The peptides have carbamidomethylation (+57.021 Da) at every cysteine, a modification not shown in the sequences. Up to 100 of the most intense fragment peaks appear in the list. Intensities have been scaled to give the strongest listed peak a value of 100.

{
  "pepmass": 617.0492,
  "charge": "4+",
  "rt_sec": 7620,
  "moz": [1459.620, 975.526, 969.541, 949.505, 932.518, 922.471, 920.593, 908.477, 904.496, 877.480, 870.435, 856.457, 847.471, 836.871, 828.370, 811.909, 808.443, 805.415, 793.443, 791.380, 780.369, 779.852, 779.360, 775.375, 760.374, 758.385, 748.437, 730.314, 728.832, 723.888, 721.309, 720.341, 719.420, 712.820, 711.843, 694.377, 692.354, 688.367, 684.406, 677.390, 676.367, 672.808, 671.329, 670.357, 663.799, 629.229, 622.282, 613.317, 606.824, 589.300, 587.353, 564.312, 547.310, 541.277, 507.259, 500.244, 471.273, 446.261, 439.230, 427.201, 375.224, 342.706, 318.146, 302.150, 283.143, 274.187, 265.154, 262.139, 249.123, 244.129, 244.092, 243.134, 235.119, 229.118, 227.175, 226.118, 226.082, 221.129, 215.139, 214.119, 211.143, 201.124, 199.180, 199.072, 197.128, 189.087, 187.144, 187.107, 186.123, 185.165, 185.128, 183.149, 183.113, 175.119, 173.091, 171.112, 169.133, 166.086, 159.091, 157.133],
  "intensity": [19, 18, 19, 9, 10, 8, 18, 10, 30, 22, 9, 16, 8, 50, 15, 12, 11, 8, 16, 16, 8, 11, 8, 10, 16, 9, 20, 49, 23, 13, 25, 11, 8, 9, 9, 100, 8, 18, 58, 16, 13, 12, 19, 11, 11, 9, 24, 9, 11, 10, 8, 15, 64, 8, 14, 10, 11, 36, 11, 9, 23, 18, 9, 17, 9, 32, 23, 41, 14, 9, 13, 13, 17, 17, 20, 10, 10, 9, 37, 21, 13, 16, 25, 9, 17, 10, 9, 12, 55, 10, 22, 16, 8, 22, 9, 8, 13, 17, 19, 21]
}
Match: NVPHGAIHAWEEDTDVFTAIDK
ID confidence: fairly high
Competing matches: nothing close
PTMs: none | Monoisotopic mass: 2464.1659 Da | Error: +0.7 ppm | Backbone bonds with an ion: 9 of 21 | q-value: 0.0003 | Protein match: Ribosome hibernation promoting factor (hpf, O67537) | Location: 93-114 | Organism: Aquifex aeolicus | Precursor neutral mass: 2464.168 Da
Fragment matches: 159.091 -> W immonium; 186.123 -> a(2); 214.119 -> b(2); 244.129 -> y(2)-H2O; 262.139 -> y(2); 265.154 -> y(5)-H2O++; 375.224 -> y(3); 446.261 -> y(4); 547.310 -> y(5); 613.317 -> internal PHGAIH; 676.367 -> y(6)-H2O; 694.377 -> y(6); 728.832 -> b(13)++; 779.360 -> b(14)++; 793.443 -> y(7); 836.871 -> b(15)++; 908.477 -> y(8)

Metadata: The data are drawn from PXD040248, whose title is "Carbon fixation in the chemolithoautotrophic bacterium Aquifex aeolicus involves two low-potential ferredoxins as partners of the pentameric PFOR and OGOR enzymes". Species: Aquifex aeolicus. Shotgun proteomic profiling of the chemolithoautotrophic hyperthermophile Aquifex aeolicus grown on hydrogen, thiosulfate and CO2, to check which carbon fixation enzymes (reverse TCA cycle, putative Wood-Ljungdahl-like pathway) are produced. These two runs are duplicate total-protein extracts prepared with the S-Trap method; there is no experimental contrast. Experimental condition: strain: VF5; material: cells; medium: SME mineral medium with thiosulfate under H2/CO2; time: late exponential phase; extract: total protein extract (5% SDS), S-Trap digestion. The proteins had been digested by trypsin. The instrument was Q Exactive, and the fragmentation method was HCD.